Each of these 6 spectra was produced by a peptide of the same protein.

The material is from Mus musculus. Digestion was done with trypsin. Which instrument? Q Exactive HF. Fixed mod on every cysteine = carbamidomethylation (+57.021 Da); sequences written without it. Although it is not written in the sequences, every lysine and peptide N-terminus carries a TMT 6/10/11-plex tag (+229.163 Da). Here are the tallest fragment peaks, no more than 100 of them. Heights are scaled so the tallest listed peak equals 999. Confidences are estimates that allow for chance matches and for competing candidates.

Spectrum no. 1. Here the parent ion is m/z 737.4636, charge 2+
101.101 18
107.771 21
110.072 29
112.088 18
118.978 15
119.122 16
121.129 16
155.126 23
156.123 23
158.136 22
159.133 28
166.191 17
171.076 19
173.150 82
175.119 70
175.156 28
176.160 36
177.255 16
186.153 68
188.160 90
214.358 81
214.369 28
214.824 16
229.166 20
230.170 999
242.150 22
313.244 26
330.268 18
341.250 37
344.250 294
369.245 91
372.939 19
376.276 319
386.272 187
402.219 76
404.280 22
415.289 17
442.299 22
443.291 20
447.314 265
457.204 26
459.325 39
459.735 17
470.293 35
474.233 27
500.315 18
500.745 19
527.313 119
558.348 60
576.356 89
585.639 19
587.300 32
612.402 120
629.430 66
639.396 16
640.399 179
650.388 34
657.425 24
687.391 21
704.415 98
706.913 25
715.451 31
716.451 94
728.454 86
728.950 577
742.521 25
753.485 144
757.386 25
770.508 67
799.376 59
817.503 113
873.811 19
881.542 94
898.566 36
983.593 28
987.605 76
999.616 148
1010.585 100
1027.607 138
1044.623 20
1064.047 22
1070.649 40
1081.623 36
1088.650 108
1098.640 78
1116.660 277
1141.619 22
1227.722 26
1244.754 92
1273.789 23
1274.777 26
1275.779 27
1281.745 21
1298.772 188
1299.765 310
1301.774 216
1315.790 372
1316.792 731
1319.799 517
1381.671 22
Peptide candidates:
1) RTGILQEAK, probability 0.99
Fragment ions: {"376.276": "y1", "447.314": "y2", "576.356": "y3", "704.415": "y4", "817.503": "y5", "987.605": "y7", "1088.650": "y8", "386.272": "b1", "657.425": "b4", "770.508": "b5", "898.566": "b6", "1027.607": "b7", "1098.640": "b8", "558.348": "y3-H2O", "687.391": "y4-NH3", "1070.649": "y8-H2O", "470.293": "b2-NH3", "527.313": "b3-NH3", "640.399": "b4-NH3", "753.485": "b5-NH3", "881.542": "b6-NH3", "1010.585": "b7-NH3", "1081.623": "b8-NH3", "459.325": "a2", "629.430": "a4", "999.616": "a7", "728.454": "precursor-H2O 2+", "728.950": "precursor-NH3 2+", "112.088": "immonium R-NH3", "230.170": "intact tag"}

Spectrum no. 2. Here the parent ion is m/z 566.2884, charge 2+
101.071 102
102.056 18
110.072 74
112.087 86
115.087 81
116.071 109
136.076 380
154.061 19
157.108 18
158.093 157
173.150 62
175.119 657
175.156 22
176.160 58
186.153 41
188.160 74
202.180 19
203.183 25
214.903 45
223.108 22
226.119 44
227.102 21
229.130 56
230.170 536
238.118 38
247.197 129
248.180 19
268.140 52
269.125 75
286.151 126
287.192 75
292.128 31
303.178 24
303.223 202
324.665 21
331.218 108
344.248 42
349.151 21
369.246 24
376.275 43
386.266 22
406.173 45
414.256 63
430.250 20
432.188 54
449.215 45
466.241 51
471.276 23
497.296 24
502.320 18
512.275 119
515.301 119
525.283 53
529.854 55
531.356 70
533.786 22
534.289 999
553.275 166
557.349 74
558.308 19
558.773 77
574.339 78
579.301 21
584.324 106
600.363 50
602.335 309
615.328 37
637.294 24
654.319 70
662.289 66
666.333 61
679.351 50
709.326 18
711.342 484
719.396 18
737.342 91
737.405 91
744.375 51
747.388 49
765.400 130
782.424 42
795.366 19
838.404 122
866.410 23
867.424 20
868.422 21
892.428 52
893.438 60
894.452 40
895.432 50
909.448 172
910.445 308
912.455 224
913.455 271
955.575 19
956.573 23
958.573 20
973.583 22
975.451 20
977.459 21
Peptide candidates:
1) TM[Oxidation]TSYQR, probability 0.99
Fragment ions: {"175.119": "y1", "303.178": "y2", "466.241": "y3", "553.275": "y4", "654.319": "y5", "331.218": "b1", "579.301": "b3", "666.333": "b4", "157.108": "y1-H2O", "158.093": "y1-NH3", "286.151": "y2-NH3", "449.215": "y3-NH3", "637.294": "y5-NH3", "414.256": "b2-CH4SO", "515.301": "b3-CH4SO", "602.335": "b4-CH4SO", "765.400": "b5-CH4SO", "303.223": "a1", "534.289": "precursor-CH4SO 2+", "101.071": "immonium Q", "112.087": "immonium R-NH3", "136.076": "immonium Y", "230.170": "intact tag"}

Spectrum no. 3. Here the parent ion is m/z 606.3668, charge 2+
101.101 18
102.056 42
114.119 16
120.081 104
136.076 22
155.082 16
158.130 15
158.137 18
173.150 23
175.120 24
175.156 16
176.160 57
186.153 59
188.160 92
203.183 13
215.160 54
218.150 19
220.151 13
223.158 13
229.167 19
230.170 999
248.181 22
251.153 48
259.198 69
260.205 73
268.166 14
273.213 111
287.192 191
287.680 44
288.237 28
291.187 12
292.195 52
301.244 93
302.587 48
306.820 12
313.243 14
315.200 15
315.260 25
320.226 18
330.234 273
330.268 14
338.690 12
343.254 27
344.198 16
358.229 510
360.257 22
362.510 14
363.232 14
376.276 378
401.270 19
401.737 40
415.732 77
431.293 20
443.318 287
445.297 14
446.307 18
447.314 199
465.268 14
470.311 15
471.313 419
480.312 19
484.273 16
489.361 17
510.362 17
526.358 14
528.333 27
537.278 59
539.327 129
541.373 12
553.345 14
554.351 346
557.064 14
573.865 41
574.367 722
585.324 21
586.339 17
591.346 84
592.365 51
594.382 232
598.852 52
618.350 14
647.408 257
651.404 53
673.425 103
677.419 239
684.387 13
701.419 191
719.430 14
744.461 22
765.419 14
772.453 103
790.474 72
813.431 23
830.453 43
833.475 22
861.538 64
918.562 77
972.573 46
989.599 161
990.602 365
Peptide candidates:
1) GALM[Oxidation]FAK, probability 0.99
Fragment ions: {"376.276": "y1", "447.314": "y2", "594.382": "y3", "287.192": "b1", "358.229": "b2", "471.313": "b3", "618.350": "b4", "765.419": "b5", "677.419": "y4-CH4SO", "861.538": "y6-CH4SO", "554.351": "b4-CH4SO", "701.419": "b5-CH4SO", "772.453": "b6-CH4SO", "259.198": "a1", "330.234": "a2", "443.318": "a3", "574.367": "precursor-CH4SO 2+", "120.081": "immonium F", "230.170": "intact tag"}

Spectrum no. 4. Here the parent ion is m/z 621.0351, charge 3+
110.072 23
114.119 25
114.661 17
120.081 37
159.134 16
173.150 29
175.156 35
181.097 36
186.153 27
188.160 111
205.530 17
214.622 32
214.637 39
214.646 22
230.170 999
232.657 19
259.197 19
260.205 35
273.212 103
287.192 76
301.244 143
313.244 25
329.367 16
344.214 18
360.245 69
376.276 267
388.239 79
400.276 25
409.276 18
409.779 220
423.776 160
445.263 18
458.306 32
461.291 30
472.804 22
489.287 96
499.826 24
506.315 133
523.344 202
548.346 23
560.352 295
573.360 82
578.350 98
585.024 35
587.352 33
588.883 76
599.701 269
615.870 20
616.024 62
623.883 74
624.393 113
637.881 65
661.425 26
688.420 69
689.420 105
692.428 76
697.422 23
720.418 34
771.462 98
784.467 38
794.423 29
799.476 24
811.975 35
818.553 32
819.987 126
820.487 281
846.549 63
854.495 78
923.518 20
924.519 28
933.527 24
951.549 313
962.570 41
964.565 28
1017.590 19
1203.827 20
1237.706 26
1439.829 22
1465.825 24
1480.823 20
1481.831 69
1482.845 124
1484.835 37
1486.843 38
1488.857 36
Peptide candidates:
1) GTTKPM[Oxidation]FTFK, probability 0.99
Fragment ions: {"376.276": "y1", "523.344": "y2", "624.393": "y3", "771.462": "y4", "287.192": "b1", "388.239": "b2", "489.287": "b3", "846.549": "b4", "423.776": "b4 2+", "1237.706": "b7", "506.315": "y2-NH3", "854.495": "y5-CH4SO", "951.549": "y6-CH4SO", "259.197": "a1", "360.245": "a2", "461.291": "a3", "818.553": "a4", "599.701": "precursor-CH4SO 3+", "120.081": "immonium F", "230.170": "intact tag"}

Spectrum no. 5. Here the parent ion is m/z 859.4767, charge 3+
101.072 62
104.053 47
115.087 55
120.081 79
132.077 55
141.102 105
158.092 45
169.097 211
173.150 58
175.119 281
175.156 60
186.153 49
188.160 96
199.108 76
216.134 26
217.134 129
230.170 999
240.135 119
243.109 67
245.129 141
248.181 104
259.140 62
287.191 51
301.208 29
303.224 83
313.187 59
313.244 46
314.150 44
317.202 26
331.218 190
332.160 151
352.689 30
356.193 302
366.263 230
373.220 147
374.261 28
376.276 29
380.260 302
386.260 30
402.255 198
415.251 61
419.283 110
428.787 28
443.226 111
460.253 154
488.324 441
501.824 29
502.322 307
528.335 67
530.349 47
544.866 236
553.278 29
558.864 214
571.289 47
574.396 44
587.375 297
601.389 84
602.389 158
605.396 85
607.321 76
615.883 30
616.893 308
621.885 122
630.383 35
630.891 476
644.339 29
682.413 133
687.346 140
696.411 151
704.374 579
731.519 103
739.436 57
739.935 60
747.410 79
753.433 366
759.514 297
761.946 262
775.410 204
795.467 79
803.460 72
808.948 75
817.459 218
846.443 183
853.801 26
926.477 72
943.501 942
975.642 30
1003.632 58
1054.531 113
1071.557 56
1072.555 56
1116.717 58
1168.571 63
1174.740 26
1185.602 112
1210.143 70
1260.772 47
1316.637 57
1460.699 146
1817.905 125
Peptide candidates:
1) TAKPFLGSMNQPAAPFSPTR, probability 0.99
Fragment ions: {"175.119": "y1", "373.220": "y3", "460.253": "y4", "607.321": "y5", "704.374": "y6", "352.689": "y6 2+", "775.410": "y7", "846.443": "y8", "943.501": "y9", "1071.557": "y10", "1185.602": "y11", "1316.637": "y12", "1460.699": "y14", "1817.905": "y17", "331.218": "b1", "402.255": "b2", "759.514": "b3", "380.260": "b3 2+", "428.787": "b4 2+", "1003.632": "b5", "502.322": "b5 2+", "1116.717": "b6", "558.864": "b6 2+", "587.375": "b7 2+", "1260.772": "b8", "630.891": "b8 2+", "696.411": "b9 2+", "753.433": "b10 2+", "817.459": "b11 2+", "158.092": "y1-NH3", "259.140": "y2-NH3", "356.193": "y3-NH3", "443.226": "y4-NH3", "687.346": "y6-NH3", "926.477": "y9-NH3", "1054.531": "y10-NH3", "1168.571": "y11-NH3", "621.885": "b8-H2O 2+", "808.948": "b11-NH3 2+", "303.224": "a1", "374.261": "a2", "731.519": "a3", "975.642": "a5", "853.801": "precursor-NH3 3+", "141.102": "int(PA-CO)", "169.097": "int(PA)", "199.108": "int(PT)", "217.134": "int(PF-CO)", "240.135": "int(PAA)", "243.109": "int(NQ)", "245.129": "int(PF)", "314.150": "int(PFS-H2O)", "332.160": "int(PFS)", "571.289": "int(PAAPFS)", "602.389": "int(KPF)", "101.072": "immonium Q", "104.053": "immonium M", "120.081": "immonium F", "230.170": "intact tag", "1072.555": "y10 isotope"}

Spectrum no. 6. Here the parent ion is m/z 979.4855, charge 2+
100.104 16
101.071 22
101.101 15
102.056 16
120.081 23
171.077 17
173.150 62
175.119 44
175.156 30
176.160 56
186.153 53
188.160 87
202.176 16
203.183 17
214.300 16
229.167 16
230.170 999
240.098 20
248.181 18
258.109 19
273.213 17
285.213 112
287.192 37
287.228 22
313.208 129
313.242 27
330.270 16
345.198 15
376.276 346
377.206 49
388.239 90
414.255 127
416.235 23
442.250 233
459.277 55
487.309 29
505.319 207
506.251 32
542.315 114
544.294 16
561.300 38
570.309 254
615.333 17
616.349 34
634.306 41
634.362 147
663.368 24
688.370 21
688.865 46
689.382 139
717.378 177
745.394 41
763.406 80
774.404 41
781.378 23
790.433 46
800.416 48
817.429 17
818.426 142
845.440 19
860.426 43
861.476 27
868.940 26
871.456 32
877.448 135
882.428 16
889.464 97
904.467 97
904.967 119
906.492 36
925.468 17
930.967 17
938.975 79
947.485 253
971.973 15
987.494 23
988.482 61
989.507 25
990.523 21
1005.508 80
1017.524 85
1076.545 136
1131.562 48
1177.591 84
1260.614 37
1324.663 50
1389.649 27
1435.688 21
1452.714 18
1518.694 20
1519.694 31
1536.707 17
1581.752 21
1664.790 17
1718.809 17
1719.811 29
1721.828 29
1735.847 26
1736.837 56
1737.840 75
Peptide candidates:
1) M[Oxidation]EQFTAQNEEEK, probability 0.99
Fragment ions: {"376.276": "y1", "505.319": "y2", "634.362": "y3", "763.406": "y4", "877.448": "y5", "1005.508": "y6", "1076.545": "y7", "1177.591": "y8", "1324.663": "y9", "1452.714": "y10", "1581.752": "y11", "377.206": "b1", "506.251": "b2", "634.306": "b3", "781.378": "b4", "882.428": "b5", "487.309": "y2-H2O", "616.349": "y3-H2O", "745.394": "y4-H2O", "860.426": "y5-NH3", "987.494": "y6-H2O", "988.482": "y6-NH3", "1435.688": "y10-NH3", "442.250": "b2-CH4SO", "570.309": "b3-CH4SO", "717.378": "b4-CH4SO", "818.426": "b5-CH4SO", "889.464": "b6-CH4SO", "1017.524": "b7-CH4SO", "1131.562": "b8-CH4SO", "1260.614": "b9-CH4SO", "1389.649": "b10-CH4SO", "1518.694": "b11-CH4SO", "947.485": "precursor-CH4SO 2+", "101.071": "immonium Q", "102.056": "immonium E", "120.081": "immonium F", "230.170": "intact tag", "1519.694": "b11-CH4SO isotope"}

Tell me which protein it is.
Synaptopodin-2 (Synpo2, Q91YE8).

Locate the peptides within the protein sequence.
GALMFAK (484-490), MEQFTAQNEEEK (495-506), TMTSYQR (525-531), TAKPFLGSMNQPAAPFSPTR (580-599), RTGILQEAK (672-680), GTTKPMFTFK (683-692).

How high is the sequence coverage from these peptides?
65 of 1087 residues, which is 6%.